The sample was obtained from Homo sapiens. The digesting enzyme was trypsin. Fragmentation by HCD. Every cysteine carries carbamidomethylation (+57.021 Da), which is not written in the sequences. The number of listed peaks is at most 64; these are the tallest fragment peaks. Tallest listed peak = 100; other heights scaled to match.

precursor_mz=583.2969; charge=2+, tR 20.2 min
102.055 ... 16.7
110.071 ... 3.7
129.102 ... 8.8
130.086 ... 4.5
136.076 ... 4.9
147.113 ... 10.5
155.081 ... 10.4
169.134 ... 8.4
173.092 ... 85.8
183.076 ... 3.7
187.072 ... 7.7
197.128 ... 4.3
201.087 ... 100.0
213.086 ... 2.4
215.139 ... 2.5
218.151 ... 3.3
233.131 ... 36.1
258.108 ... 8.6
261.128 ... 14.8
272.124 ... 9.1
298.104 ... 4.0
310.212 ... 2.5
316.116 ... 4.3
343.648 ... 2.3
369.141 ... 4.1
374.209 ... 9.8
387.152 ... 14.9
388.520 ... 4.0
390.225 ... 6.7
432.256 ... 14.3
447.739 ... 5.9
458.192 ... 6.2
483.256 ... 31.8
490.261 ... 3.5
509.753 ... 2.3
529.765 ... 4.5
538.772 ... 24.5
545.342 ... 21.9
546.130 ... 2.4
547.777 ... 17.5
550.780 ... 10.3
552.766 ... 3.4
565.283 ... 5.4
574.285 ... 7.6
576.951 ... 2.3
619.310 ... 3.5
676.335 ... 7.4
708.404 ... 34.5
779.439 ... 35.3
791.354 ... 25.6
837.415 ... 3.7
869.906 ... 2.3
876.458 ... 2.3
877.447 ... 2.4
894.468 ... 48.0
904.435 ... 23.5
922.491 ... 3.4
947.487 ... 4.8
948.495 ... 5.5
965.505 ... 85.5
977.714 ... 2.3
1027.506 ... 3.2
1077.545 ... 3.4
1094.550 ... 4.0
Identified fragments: b2 at 201.087, a2 at 173.092, y8 at 965.505, y7 at 894.468, y6 at 779.439, y5 at 708.404, y8²⁺ at 483.256, y9-H2O²⁺ at 538.772, y4 at 545.342, y9²⁺ at 547.777, E immonium at 102.055, b4 at 387.152, y3 at 432.256, y1 at 147.113, b3 at 272.124, y1-H2O at 129.102, internal-ADA at 258.108, internal-AD at 187.072, precursor-H2O²⁺ at 574.285, y6²⁺ at 390.225, b5 at 458.192, y7²⁺ at 447.739, y8-H2O M+1 at 948.495, Y immonium at 136.076, y8-H2O at 947.487, y1-NH3 at 130.086, internal-EAD at 316.116, b4-H2O at 369.141, y9 at 1094.550, internal-EAD-H2O at 298.104, b2-H2O at 183.076, y7-NH3 at 877.447, y7-H2O at 876.458
Best match: AEADAYIREK
Reliability: 99%
Formula: C50H80N14O18; Theoretical neutral mass: 1164.5775 Da; Explained intensity: 75%; Bond coverage: 8 of 9; From protein: Microtubule-associated protein 1B (MAP1B, P46821); Organism: Homo sapiens; Observed mass: 1164.579 Da; Residues the ladder does not order: R8-E9